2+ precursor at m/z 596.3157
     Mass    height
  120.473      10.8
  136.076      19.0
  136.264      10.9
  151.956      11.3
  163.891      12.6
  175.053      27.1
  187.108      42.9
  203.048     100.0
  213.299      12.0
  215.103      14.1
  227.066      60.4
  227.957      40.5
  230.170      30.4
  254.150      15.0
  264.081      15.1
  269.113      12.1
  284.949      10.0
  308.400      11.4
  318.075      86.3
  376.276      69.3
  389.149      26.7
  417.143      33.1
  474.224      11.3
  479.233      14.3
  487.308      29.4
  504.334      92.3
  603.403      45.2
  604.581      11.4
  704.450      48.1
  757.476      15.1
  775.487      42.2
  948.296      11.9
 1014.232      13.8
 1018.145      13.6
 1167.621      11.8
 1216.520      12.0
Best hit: (+42.01)-C(+57.02)DVATVQK(+229.16) (99%)
Chemical formula: C47[13C]4H87N12[15N]O17S
Theoretical neutral mass: 1190.6168 Da
Mass error: +0.0 ppm
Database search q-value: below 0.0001
Neutral mass: 1190.617 Da
Explained peaks:
  376.276 y1 +K(+229.16)
  504.334 y2 +Q
  603.403 y3 +V
  704.450 y4 +T
  775.487 y5 +A
  203.048 b1 +(+42.01)-C(+57.02)
  318.075 b2 +D
  417.143 b3 +V
  487.308 y2-NH3
  757.476 y5-H2O
  175.053 a1
  389.149 a3
  187.108 DV-CO internal
  215.103 DV internal
  230.170 tag ion

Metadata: The sample was taken from Drosophila melanogaster. Sample conditions: material: embryos; time: 18-24 h after egg laying; extract: anti-HA immunoprecipitation; mixed conditions: BRWD3-HA IP and Oregon-R control IP, 3 replicates each. Enzymatic digestion was performed using trypsin. Peptides were fragmented with HCD and the spectra were recorded on Orbitrap Fusion.